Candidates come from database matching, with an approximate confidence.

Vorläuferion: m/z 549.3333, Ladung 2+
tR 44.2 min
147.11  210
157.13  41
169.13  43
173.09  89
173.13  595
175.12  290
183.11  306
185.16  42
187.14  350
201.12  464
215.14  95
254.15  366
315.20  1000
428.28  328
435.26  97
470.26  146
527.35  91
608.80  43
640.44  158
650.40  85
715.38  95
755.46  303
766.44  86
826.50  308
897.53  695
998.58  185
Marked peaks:
m/z 147.11: y1 +K
m/z 315.20: y3 +PA
m/z 428.28: y4 +L
m/z 527.35: y5 +V
m/z 640.44: y6 +L
m/z 755.46: y7 +D
m/z 826.50: y8 +A
m/z 897.53: y9 +A
m/z 998.58: y10 +T
m/z 201.12: b2 +VT
m/z 183.11: b2-H2O
m/z 254.15: b3-H2O
m/z 173.13: a2
m/z 173.09: int. TA
Proposed sequence: VTAADLVLPAK - 99%
Mods: none
Chemical formula: C50H88N12O15
Error: +2.6 ppm
Intensity explained: 78%
Backbone bonds with an ion: 9 of 10
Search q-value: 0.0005
Measured neutral mass: 1096.652 Da

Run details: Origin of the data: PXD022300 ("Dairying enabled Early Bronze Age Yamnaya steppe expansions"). The sample: organism: Homo sapiens; material: dental calculus (ancient). Digested with trypsin. The instrument used was Q Exactive HF.